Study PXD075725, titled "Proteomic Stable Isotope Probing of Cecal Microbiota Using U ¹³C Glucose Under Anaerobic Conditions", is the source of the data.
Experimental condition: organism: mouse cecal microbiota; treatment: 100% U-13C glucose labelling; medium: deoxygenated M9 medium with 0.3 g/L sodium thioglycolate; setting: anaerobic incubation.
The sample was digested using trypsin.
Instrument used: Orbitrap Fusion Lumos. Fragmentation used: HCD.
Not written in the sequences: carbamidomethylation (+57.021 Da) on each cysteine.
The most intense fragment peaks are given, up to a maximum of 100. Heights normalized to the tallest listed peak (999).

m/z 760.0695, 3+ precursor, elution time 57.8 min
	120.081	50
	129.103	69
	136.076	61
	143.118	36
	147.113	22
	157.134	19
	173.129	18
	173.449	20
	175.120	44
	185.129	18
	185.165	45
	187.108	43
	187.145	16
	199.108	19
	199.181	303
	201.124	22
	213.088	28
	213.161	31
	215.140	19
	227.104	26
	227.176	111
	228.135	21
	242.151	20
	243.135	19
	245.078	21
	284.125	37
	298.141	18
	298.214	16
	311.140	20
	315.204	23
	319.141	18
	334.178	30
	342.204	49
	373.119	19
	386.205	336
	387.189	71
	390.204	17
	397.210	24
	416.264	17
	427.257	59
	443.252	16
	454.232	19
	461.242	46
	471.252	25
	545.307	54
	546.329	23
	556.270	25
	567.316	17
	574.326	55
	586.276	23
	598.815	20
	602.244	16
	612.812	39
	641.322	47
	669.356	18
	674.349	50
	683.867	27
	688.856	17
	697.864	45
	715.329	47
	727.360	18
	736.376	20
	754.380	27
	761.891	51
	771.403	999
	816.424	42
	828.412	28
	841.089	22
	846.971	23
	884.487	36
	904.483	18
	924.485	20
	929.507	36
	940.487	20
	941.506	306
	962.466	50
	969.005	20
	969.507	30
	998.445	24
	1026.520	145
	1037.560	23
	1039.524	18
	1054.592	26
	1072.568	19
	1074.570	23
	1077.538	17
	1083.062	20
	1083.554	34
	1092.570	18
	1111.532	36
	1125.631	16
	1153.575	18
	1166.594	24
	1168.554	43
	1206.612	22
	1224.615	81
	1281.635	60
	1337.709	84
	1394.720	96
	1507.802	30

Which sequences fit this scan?
IIDEN(deam)GGKLPDAIGIPEEQLR
Estimated probability: 99%
Not ruled out: none

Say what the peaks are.
y1 175.12
y3 416.26
y4 545.31
y5 674.35
y6 771.40
y6^2 386.21
y7 884.49
y9 1054.59
y10 1125.63
y16^2 846.97
y17^2 904.48
y18^2 969.01
y19^2 1026.52
y20^2 1083.06
b2 227.18
b3 342.20
b4 471.25
b5 586.28
b8 828.41
b9 941.51
b11 1153.58
b12 1224.62
b12^2 612.81
b13 1337.71
b13^2 669.36
b14 1394.72
b14^2 697.86
b15 1507.80
y9-NH3 1037.56
b12-H2O 1206.61
b14-H2O^2 688.86
a2 199.18
a4 443.25
int AI-CO 157.13
int AI 185.13
int PE-CO 199.11
int PD 213.09
int PE 227.10
int QL 242.15
int DE 245.08
int PDA 284.13
int LPDA 397.21
int PDAIG 454.23
int PDAIGI 567.32
y18^2+i 969.51
y20^2+i 1083.55

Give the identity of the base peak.
m/z 771.403: y6, the last 6 residues (PEEQLR), charge 1+.

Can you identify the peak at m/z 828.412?
The peak at m/z 828.412 belongs to b8, i.e. the first 8 residues (IIDENGGK), charge 1+.